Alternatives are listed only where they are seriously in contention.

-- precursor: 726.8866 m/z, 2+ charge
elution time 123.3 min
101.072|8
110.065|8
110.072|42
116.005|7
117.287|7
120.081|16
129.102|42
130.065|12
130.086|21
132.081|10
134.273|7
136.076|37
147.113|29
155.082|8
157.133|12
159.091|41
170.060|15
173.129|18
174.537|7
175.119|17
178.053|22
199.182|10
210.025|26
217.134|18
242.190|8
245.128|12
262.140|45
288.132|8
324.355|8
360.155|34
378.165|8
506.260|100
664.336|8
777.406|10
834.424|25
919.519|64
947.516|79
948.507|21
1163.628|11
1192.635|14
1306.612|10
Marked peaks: 506.26 y4, 947.52 b8, 919.52 a8, 262.14 y2, 129.10 y1-H2O, 360.16 int(PFD), 147.11 y1, 834.42 b7, 130.09 y1-NH3, 120.08 imm F, 777.41 b6
Assignment: RC[Carbamidomethyl]SFILGIPFDK
Assignment confidence: 99%
Mods: carbamidomethylation on C2
Formula: C67H105N17O17S
Theoretical neutral mass: 1451.7595 Da
Explained intensity: 52%
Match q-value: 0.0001
From protein: Uncharacterized protein (LtaPh_3032500, A0A640KPI4)
Residues: 453-464
Protein's organism: Leishmania tarentolae

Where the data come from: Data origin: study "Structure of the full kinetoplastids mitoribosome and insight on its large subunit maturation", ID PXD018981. Organisms in this study: Leishmania tarentolae and Trypanosoma cruzi cruzi. The protein sample was treated with trypsin for digestion. Note that the data were acquired on Q Exactive with HCD fragmentation.